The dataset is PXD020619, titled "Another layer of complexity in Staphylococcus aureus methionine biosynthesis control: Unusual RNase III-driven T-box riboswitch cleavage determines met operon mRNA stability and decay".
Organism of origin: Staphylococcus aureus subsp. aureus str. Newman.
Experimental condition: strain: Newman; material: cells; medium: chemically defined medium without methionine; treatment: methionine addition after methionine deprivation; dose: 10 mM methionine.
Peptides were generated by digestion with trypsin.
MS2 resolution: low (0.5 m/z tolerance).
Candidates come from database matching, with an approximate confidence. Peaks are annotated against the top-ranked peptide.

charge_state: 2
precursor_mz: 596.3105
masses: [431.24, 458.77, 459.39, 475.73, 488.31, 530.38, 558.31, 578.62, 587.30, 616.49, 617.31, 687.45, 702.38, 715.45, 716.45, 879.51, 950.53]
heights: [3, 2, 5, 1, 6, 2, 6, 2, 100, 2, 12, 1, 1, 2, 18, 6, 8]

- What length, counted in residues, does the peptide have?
  Number of residues: 10.

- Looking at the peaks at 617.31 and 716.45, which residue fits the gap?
  The spacing comes out at 99.14. That corresponds to valine (V), residue mass 99.07.

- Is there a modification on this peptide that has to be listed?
  Yes, the following: a heavy SILAC label on K10.

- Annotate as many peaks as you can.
  m/z 431.24: y3
m/z 459.39: b4-NH3
m/z 488.31: y4
m/z 558.31: b5-NH3
m/z 587.30: prec-H2O++
m/z 617.31: y5
m/z 687.45: b6-NH3
m/z 716.45: y6
m/z 879.51: y7
m/z 950.53: y8

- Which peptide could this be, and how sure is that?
  QLAYVEGFEK[Label:13C(6)15N(2)], secure, 99%